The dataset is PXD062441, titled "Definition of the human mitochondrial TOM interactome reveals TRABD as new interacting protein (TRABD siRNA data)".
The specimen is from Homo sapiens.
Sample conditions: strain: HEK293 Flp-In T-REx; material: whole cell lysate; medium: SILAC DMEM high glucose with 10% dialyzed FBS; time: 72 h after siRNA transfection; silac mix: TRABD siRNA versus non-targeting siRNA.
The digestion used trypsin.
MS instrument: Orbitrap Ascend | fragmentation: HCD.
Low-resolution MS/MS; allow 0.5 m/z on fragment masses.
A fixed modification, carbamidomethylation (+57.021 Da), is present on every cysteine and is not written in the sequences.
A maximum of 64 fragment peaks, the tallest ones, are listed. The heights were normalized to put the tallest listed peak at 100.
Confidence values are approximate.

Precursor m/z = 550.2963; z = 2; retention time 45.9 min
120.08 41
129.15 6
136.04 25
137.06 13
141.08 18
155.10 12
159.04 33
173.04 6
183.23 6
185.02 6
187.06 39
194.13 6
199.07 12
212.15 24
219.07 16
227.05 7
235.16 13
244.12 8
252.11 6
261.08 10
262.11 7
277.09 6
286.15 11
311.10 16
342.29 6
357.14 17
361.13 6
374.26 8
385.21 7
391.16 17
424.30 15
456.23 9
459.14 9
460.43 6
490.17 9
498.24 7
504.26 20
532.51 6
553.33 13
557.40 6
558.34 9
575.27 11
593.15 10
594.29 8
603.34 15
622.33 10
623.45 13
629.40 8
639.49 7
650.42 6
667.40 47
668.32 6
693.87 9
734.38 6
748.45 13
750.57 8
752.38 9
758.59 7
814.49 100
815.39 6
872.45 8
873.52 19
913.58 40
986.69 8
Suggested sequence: GEVFNELVGK[Label:13C(6)15N(2)]
Conf.: confident, 99%
Molecular formula: C43[13C]6H78N10[15N]2O16 | Mass error: -1.8 ppm | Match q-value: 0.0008 | Neutral mass: 1098.578 Da
Explained peaks: 155.10 (y_1), 212.15 (y_2), 311.10 (y_3), 424.30 (y_4), 553.33 (y_5), 277.09 (y_5^2), 667.40 (y_6), 814.49 (y_7), 913.58 (y_8), 187.06 (b_2), 286.15 (b_3), 194.13 (y_2-18), 650.42 (y_6-17), 159.04 (a_2), 120.08 (F immonium), 668.32 (y_6 13C), 815.39 (y_7 13C)